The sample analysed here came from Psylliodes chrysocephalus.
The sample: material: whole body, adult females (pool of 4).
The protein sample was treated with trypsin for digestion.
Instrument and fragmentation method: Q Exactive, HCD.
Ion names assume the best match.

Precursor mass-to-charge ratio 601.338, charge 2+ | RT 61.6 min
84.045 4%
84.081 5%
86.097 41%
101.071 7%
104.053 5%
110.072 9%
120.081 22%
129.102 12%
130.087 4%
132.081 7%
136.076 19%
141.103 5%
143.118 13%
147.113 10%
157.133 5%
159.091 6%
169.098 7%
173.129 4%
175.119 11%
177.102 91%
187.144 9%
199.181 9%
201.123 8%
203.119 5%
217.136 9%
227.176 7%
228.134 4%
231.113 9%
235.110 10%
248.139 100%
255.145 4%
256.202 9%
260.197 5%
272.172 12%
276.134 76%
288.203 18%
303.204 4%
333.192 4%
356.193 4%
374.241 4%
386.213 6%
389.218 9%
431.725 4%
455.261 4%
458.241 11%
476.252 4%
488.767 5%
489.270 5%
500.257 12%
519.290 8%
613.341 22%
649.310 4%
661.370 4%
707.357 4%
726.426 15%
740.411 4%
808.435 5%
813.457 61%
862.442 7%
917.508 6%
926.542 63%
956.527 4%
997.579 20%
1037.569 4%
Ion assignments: 175.119 = y1 +R, 272.172 = y2 +P, 386.213 = y3 +N, 500.257 = y4 +N, 613.341 = y5 +L, 726.426 = y6 +L, 813.457 = y7 +S, 926.542 = y8 +L, 997.579 = y9 +A, 276.134 = b2 +[+57.0215]-FA, 389.218 = b3 +L, 476.252 = b4 +S, 255.145 = y2-17, 455.261 = y8-17^2, 458.241 = b4-18, 177.102 = a1, 248.139 = a2, 173.129 = int LS-28, 199.181 = int LL-28, 201.123 = int LS, 227.176 = int LL, 228.134 = int LN, 86.097 = imm. L/I, 120.081 = imm. F
Candidates, best first:
* [+57.0215]-FALSLLNNPR 85%
* another sequence or form 15%
Modifications: carbamidomethylation on the N-terminus; Intensity explained: 70%; Backbone bonds with an ion: 9 of 9; Order taken from the database: none